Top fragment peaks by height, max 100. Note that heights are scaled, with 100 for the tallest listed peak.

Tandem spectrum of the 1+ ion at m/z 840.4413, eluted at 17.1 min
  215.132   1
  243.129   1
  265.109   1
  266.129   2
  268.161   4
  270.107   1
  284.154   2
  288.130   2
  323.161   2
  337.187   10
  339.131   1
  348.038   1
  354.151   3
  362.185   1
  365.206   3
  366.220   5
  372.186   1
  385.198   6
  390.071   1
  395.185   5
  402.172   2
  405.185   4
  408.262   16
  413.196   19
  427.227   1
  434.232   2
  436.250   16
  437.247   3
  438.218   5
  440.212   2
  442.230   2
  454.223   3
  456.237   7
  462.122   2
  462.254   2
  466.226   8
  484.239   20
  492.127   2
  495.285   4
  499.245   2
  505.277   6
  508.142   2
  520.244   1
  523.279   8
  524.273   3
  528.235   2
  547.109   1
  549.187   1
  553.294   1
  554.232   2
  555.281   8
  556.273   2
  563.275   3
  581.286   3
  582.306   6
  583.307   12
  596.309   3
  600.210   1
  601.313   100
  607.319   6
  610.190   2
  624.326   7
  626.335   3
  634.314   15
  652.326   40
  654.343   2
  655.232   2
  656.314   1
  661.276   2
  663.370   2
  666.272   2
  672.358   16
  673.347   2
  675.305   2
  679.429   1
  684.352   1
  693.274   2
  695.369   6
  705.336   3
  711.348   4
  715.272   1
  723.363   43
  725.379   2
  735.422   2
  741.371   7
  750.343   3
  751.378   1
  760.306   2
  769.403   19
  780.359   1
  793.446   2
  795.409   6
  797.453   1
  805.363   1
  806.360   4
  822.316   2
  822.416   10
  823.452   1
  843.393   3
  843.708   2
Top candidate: APAPVSEAV
Confidence: 0.99
Competing matches: -
Chemical formula: C37H61N9O13
Precursor mass error: -5.8 ppm
Matched intensity: 68%
Bond coverage: 8 of 8
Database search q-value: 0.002
Taxon: Homo sapiens
Order not fixed by the main ion series: none
Assignments: 601.313 is y6, 723.363 is b8, 652.326 is b7, 484.239 is int PVSEA, 413.196 is int PVSE, 769.403 is y8, 408.262 is a5, 672.358 is y7, 436.250 is b5, 634.314 is b7-H2O, 583.307 is y6-H2O, 337.187 is b4, 822.416 is parent-H2O, 523.279 is b6, 624.326 is a7, 505.277 is b6-H2O, 695.369 is a8, 495.285 is a6, 268.161 is int APV, 405.185 is y4, 581.286 is int PAPVSE, 524.273 is b6 13C, 437.247 is b5 13C, 705.336 is b8-H2O, 284.154 is int PVS, 654.343 is y7-H2O, 751.378 is y8-H2O

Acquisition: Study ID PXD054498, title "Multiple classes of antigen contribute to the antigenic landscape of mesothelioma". Organism(s): Homo sapiens. Sample conditions: material: pleural effusion cells; clinical group: epithelioid malignant pleural mesothelioma; extract: HLA class I peptides (W6/32 immunoprecipitation). Prep note: protease digestion skipped. Spectra from Bruker Daltonics timsTOF series.